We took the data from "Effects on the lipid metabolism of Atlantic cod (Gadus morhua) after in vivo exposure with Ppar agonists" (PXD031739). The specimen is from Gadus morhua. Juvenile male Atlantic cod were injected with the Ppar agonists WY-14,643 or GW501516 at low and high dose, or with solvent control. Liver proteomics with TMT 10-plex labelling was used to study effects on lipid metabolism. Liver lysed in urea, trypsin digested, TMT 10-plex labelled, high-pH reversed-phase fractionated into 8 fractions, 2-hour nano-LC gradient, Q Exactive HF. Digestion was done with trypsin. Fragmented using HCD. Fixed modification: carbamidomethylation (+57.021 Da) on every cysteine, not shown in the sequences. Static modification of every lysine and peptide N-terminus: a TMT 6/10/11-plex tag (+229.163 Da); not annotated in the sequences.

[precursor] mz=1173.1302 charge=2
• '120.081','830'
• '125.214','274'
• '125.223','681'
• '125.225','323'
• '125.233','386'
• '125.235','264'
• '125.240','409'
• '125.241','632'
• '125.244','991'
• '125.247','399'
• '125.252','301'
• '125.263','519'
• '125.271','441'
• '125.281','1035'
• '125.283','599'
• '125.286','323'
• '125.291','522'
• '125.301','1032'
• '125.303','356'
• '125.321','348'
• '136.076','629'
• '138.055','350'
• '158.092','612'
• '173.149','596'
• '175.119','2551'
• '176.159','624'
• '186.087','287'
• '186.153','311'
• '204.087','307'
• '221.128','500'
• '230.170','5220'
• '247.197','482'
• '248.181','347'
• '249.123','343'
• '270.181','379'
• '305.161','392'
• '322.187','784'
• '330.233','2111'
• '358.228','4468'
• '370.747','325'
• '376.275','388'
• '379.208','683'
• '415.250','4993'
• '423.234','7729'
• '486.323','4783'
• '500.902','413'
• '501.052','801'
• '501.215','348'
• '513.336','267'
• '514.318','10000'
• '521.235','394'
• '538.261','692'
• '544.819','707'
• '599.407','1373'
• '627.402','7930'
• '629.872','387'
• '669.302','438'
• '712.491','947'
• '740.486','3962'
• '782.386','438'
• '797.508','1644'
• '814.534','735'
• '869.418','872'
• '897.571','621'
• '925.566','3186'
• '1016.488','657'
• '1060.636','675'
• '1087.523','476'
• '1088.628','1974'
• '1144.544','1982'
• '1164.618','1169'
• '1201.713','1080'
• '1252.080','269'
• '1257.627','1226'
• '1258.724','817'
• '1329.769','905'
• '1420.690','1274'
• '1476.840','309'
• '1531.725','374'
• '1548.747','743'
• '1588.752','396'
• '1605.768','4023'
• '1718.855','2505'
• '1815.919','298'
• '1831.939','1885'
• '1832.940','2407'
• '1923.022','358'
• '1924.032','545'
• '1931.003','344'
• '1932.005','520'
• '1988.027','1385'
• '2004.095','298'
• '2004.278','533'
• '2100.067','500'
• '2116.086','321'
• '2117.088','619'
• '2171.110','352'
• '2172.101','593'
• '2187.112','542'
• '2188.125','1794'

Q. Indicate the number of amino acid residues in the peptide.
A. Residue count: 19.

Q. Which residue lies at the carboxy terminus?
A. Arginine, written R.

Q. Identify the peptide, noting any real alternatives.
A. QGVLLGQYLGAFSLMDTFR
Match probability: 0.99

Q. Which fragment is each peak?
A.
120.081,imm(F)
136.076,imm(Y)
158.092,y1-NH3
175.119,y1
186.087,internal GQ
221.128,internal TF-CO
230.170,whole tag
249.123,internal TF
270.181,internal GVL
305.161,y2-NH3
322.187,y2
330.233,a1
358.228,b1
415.250,b2
423.234,y3
486.323,a3
514.318,b3
521.235,y4-NH3
538.261,y4
599.407,a4
627.402,b4
669.302,y5
712.491,a5
740.486,b5
782.386,y6
797.508,b6
869.418,y7
897.571,a7
925.566,b7
1016.488,y8
1060.636,a8
1087.523,y9
1088.628,b8
1144.544,y10
1164.618,p-NH3++
1201.713,b9
1257.627,y11
1258.724,b10
1329.769,b11
1420.690,y12
1476.840,b12
1531.725,y13-NH3
1548.747,y13
1588.752,y14-NH3
1605.768,y14
1718.855,y15
1831.939,y16
1832.940,y16 M+1
1923.022,b16
1924.032,b16 M+1
1931.003,y17
1932.005,y17 M+1
1988.027,y18

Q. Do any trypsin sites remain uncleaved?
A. The peptide contains none.

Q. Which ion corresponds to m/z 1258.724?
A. At m/z 1258.724: b10, corresponding to the first 10 residues (QGVLLGQYLG), charge 1+.

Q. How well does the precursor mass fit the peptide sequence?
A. Against the calculated m/z of 1173.1299, the error is +0.3 ppm.

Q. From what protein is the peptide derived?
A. Uncharacterized protein (sdr16c5, A0A8C5AWS1), residues 294 to 312.